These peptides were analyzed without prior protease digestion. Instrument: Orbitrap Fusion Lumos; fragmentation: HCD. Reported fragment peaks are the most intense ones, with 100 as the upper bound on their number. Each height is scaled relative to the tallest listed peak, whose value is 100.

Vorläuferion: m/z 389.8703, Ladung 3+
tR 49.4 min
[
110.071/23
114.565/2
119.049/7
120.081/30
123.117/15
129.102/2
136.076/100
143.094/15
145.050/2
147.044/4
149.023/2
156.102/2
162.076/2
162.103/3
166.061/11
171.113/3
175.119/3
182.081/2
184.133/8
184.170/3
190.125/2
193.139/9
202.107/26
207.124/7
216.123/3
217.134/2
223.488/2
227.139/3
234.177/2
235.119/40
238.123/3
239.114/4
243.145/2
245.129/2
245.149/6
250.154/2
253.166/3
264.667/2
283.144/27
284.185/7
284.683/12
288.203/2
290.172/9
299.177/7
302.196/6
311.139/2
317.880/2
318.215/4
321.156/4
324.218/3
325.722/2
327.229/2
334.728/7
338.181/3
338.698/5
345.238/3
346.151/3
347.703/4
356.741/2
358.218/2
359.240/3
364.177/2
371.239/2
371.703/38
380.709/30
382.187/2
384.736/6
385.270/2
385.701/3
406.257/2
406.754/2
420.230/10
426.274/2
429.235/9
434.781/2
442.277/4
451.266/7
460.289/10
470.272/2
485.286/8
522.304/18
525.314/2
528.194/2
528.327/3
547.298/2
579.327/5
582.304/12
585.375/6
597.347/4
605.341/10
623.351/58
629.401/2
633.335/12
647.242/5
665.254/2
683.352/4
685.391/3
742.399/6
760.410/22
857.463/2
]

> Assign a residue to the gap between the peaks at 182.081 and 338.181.
Gap: 156.100 | Match: arginine (R) | Residue mass: 156.101

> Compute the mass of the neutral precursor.
The value is 1166.589 Da, the product of (m/z − 1.00728) and 3.

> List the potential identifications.
YFPHTAIRY
Match probability: 99%

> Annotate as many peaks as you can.
- imm. Y, 136.076
- y5, 623.351
- internal PH, 235.119
- y6-18^2+, 371.703
- y6^2+, 380.709
- imm. F, 120.081
- a2, 283.144
- imm. H, 110.071
- y6, 760.410
- y4, 522.304
- y5-18, 605.341
- y7-18^2+, 420.230
- y7^2+, 429.235
- internal PH-28, 207.124
- y3, 451.266
- y6-18, 742.399
- internal HT, 239.114
- internal TAIR, 442.277
- y2-17, 321.156
- y2, 338.181
- internal FP-28, 217.134
- internal FPH, 382.187
- internal FP, 245.129
- y1, 182.081
- b2, 311.139
- y7, 857.463